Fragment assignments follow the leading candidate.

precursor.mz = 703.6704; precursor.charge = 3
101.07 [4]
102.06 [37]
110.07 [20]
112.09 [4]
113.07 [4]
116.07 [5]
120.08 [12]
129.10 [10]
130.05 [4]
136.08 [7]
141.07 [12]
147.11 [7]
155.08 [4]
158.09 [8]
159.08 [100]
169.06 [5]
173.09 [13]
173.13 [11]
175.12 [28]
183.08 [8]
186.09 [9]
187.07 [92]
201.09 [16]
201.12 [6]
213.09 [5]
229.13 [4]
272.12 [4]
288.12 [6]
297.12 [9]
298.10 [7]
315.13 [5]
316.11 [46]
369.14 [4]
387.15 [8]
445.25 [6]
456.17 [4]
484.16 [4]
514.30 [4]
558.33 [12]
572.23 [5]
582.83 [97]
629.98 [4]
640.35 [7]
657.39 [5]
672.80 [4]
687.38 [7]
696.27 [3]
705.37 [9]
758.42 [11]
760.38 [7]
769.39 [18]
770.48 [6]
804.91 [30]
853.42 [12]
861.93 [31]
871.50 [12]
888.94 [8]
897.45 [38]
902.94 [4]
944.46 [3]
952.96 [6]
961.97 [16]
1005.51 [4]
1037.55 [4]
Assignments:
175.12,y1 +R
445.25,y4 +AQA
558.33,y5 +L
687.38,y6 +E
758.42,y7 +A
871.50,y8 +L
514.30,y9^2+ +R
582.83,y10^2+ +H
640.35,y11^2+ +D
769.39,y13^2+ +EE
804.91,y14^2+ +A
861.93,y15^2+ +N
897.45,y16^2+ +A
961.97,y17^2+ +E
187.07,b2 +DA
316.11,b3 +E
387.15,b4 +A
572.23,b6 +NA
158.09,y1-NH3
229.13,y2-NH3
760.38,y13-H2O^2+
853.42,y15-NH3^2+
888.94,y16-NH3^2+
952.96,y17-H2O^2+
169.06,b2-H2O
298.10,b3-H2O
369.14,b4-H2O
484.16,b5-NH3
159.08,a2
288.12,a3
173.09,internal AE-CO
183.08,internal AE-H2O
186.09,internal AN
201.09,internal AE
272.12,internal AEA
297.12,internal EAN-H2O
315.13,internal EAN
101.07,imm Q
102.06,imm E
110.07,imm H
112.09,imm R-NH3
Candidate peptides: {"DAEANAEEDHRLAELAQAR": "99%"}
Modified residues: none; Formula: C85H137N29O34; Calculated mass: 2107.9883 Da; Mass error: +0.5 ppm; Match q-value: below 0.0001; Protein match: Chaperone protein DnaK (dnaK, Q7WGI4); Position in protein: 519-537; Neutral mass: 2107.989 Da

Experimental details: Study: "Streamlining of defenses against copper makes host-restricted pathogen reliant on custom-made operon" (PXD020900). The material is from Bordetella bronchiseptica. Conditions of this sample: material: cells; medium: Stainer-Scholte medium. Digestion was done with trypsin. MS instrument: Q Exactive.